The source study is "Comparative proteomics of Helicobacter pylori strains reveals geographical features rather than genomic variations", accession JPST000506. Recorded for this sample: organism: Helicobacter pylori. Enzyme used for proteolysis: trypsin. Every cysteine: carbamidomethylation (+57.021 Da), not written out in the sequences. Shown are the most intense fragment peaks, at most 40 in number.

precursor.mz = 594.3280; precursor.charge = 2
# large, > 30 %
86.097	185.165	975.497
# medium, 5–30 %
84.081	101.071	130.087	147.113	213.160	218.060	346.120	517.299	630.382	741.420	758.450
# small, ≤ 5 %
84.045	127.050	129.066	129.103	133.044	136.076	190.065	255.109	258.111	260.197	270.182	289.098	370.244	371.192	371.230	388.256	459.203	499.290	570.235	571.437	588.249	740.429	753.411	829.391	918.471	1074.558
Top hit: LVGCQIEQIK - 99%
Mods: only the fixed ones
Chemical formula: C51H90N14O16S
Precursor mass error: +2.9 ppm
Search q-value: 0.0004
Measured neutral mass: 1186.641 Da
Assigned peaks: y1 at 147.113, y2 at 260.197, y3 at 388.256, y4 at 517.299, y5 at 630.382, y6 at 758.450, y7 at 918.471, y8 at 975.497, y9 at 1074.558, b2 at 213.160, b3 at 270.182, y1-H2O at 129.103, y1-NH3 at 130.087, y3-H2O at 370.244, y3-NH3 at 371.230, y4-H2O at 499.290, y6-H2O at 740.429, y6-NH3 at 741.420, a2 at 185.165, internal GC-CO at 190.065, internal GC at 218.060, internal EQ at 258.111, internal CQ at 289.098, internal GCQ at 346.120, internal QIE at 371.192, internal GCQI at 459.203, immonium E-H2O at 84.045, immonium K-NH3 at 84.081, immonium L/I at 86.097, immonium Q at 101.071, immonium C(cam) at 133.044